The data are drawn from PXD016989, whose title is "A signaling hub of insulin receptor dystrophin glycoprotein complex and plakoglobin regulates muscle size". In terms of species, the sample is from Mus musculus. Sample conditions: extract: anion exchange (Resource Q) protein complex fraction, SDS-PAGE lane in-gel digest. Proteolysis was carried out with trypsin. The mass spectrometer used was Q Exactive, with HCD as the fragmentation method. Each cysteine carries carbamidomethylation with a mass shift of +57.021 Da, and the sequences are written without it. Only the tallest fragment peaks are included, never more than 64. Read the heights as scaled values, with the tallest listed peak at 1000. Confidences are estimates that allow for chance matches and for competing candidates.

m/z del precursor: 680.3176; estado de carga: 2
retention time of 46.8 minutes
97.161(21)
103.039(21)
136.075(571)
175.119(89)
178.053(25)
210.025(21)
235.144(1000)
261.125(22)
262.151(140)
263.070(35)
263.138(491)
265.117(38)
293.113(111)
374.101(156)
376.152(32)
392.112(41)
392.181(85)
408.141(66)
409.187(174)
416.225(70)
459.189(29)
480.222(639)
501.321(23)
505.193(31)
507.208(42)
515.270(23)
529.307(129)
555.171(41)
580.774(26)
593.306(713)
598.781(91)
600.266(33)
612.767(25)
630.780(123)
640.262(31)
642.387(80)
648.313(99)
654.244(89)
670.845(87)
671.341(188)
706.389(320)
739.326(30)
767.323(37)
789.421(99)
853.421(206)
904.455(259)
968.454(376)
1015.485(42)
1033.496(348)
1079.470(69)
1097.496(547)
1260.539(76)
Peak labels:
175.119: y1+
262.151: y2+
409.187: y3+
480.222: y4+
593.306: y5+
706.389: y6+
853.421: y7+
968.454: y8+
1097.496: y9+
630.780: y10++
263.138: b2+
392.181: b3+
507.208: b4+
654.244: b5+
767.323: b6+
416.225: y4-CH4SO+
529.307: y5-CH4SO+
789.421: y7-CH4SO+
904.455: y8-CH4SO+
1033.496: y9-CH4SO+
1079.470: y9-H2O+
598.781: y10-CH4SO++
235.144: a2+
739.326: a6+
648.313: prec-CH4SO++
261.125: int. M[Oxidation]I
263.070: int. DM[Oxidation]
265.117: int. YE-CO
293.113: int. YE
374.101: int. EDM[Oxidation]-H2O
376.152: int. DM[Oxidation]I
392.112: int. EDM[Oxidation]
408.141: int. YED
505.193: int. EDM[Oxidation]I
555.171: int. YEDM[Oxidation]
136.075: immonium Y
Putative peptide: VYEDM[Oxidation]ILAM[Oxidation]SR
Estimated confidence: very high
Lower-ranked matches: none
Chemical formula: C57H94N14O20S2; Calculated mass: 1358.6210 Da; Precursor mass error: -0.3 ppm; Matched intensity: 91%; Bond coverage: 10 of 10; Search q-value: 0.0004; Protein: Myomesin 2 (Myom2, Q14BI5); Taxon: Mus musculus; Observed mass: 1358.621 Da; Residues the ladder does not order: none